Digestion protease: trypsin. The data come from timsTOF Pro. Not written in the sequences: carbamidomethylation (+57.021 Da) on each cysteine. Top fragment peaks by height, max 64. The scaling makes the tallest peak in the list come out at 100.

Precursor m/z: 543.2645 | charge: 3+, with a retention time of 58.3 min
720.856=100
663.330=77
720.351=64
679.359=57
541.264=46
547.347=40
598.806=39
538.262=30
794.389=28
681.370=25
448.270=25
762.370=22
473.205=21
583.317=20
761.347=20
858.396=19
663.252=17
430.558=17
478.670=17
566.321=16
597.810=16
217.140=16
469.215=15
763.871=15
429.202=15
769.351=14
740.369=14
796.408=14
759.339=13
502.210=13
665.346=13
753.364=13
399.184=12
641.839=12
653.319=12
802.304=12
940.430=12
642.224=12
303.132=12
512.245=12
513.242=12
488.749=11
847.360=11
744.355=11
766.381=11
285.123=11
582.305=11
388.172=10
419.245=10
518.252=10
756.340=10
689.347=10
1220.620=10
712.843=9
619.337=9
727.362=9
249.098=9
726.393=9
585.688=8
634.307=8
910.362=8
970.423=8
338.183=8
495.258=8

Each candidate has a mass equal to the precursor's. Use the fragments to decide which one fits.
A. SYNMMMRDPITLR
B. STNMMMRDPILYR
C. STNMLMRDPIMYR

Option C: STNMLMRDPIMYR.

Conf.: 99%
Fragment ions: 338.183 y2; 469.215 y3; 582.305 y4; 679.359 y5; 794.389 y6; 541.264 y8++; 597.810 y9++; 663.330 y10++; 720.351 y11++; 303.132 b3; 762.370 y12-NH3++; 285.123 b3-H2O; 720.856 y11++ isotope